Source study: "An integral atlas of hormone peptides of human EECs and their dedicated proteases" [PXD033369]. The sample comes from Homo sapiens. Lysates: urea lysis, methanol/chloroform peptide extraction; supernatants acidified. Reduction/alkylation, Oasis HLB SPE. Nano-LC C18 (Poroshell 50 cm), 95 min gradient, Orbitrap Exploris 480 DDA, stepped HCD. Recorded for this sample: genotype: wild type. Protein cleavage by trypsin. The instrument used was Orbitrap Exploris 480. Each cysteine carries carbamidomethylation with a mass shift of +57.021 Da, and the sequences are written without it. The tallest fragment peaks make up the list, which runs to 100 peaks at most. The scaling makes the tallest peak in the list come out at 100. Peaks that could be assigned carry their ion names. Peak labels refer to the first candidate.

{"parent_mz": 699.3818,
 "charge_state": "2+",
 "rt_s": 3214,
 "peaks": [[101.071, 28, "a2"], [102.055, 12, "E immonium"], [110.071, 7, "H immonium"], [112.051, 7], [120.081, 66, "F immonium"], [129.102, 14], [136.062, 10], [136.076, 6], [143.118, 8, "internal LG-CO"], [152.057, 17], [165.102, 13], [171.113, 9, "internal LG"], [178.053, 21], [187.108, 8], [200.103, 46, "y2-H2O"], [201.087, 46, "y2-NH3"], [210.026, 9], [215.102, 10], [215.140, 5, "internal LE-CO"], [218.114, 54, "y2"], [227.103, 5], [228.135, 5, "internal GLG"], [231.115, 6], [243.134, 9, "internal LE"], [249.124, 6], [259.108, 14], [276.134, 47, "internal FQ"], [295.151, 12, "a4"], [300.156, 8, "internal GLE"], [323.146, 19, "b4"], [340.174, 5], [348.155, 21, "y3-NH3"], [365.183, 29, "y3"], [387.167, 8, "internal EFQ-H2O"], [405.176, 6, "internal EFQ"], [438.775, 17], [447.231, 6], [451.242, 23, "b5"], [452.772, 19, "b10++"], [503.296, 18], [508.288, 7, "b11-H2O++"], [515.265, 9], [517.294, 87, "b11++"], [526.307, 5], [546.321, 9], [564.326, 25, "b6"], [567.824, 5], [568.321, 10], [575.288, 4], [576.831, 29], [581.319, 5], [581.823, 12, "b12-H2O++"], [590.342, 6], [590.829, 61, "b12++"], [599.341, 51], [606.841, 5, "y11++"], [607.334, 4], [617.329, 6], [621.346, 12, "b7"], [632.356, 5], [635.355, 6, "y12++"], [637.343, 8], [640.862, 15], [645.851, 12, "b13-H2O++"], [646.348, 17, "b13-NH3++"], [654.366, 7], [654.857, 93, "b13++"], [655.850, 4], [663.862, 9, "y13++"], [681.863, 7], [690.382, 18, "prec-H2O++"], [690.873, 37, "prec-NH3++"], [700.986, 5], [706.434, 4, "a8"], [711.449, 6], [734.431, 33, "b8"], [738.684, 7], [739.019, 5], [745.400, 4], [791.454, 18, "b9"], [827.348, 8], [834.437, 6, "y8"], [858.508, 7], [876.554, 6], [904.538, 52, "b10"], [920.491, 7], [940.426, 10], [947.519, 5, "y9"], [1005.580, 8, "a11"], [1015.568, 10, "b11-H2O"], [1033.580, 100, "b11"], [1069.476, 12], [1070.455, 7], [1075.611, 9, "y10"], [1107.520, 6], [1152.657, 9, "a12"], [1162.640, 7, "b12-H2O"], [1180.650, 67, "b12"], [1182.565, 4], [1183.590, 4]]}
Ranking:
  AGGHKLGLGLEFQA: 0.99
Precursor error: +2.0 ppm
Share of listed intensity explained: 72%
Backbone bonds with an ion: 13 of 13
Source protein: Non-selective voltage-gated ion channel VDAC1 (VDAC1, P21796)
Residues: 270-283
Species: Homo sapiens
Cleavage: one end was not made by the enzyme